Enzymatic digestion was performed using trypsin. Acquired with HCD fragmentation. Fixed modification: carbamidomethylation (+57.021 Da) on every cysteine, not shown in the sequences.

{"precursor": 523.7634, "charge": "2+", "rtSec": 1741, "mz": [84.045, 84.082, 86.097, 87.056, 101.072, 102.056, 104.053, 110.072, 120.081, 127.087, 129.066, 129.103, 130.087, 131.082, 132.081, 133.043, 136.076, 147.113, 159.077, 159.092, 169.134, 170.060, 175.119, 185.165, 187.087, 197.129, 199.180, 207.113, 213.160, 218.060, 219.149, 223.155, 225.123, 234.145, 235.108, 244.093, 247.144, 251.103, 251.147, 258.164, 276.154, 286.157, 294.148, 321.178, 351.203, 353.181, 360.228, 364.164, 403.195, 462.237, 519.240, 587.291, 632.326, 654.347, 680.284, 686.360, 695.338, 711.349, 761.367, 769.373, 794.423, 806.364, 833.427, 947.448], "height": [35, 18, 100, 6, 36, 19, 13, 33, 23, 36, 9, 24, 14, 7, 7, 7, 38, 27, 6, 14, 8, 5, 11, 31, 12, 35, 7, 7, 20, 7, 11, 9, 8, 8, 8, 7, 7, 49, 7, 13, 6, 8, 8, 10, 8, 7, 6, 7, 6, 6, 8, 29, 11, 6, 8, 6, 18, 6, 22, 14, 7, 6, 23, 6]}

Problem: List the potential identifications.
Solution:
1. VWEINEEK, 0.99

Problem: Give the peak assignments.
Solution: 147.113 = y1; 276.154 = y2; 519.240 = y4; 632.326 = y5; 761.367 = y6; 947.448 = y7; 286.157 = b2; 129.103 = y1-H2O; 130.087 = y1-NH3; 258.164 = a2; 84.045 = imm. E-H2O; 84.082 = imm. K-NH3; 86.097 = imm. L/I; 87.056 = imm. N; 102.056 = imm. E; 159.092 = imm. W

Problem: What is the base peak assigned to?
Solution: Ion imm. L/I is the peak at m/z 86.097: the immonium ion of leucine or isoleucine.

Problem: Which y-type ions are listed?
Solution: y1, y2, y4, y5, y6 and y7.

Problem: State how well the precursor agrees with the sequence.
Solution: The calculated m/z comes out at 523.7613, for an error of +4.0 ppm.